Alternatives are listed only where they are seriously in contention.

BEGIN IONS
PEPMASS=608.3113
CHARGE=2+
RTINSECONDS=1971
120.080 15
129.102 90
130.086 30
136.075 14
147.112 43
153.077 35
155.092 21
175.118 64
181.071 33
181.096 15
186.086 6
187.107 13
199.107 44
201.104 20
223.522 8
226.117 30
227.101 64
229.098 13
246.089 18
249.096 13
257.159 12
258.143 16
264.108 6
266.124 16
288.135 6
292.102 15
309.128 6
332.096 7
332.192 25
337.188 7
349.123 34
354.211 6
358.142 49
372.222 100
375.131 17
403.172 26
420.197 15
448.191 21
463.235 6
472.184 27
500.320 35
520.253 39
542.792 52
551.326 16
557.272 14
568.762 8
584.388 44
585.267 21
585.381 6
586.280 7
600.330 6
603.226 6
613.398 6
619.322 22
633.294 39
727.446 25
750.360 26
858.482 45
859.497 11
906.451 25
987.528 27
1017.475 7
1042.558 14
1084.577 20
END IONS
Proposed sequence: MPEMNIKPQK
Confidence: 99%
Other candidates: -
Mods: none
Elemental formula: C52H90N14O15S2
Monoisotopic mass: 1214.6152 Da
Mass error: -5.8 ppm
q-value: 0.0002
Protein: AHNAK nucleoprotein (Ahnak, E9Q616)
Residues: 1562-1571
Fragment matches:
y3 372.222
y1-H2O 129.102
y9^2 542.792
b3 358.142
y7 858.482
y1 147.112
y4 500.320
y1-NH3 130.086
y8 987.528
int(PEMN) 472.184
y6 727.446
int(PEMNI) 585.267
a2 201.104
y9 1084.577
int(EMN) 375.131
y2-NH3 258.143
b2 229.098
y2-H2O 257.159
y3-H2O 354.211
y5 613.398
b5 603.226

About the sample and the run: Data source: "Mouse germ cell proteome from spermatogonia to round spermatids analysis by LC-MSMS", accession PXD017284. Species: Mus musculus. Sample details: material: male germ cells; fraction: fraction 3. The protein sample was treated with trypsin for digestion. The instrument was Q Exactive HF, and the fragmentation method was HCD.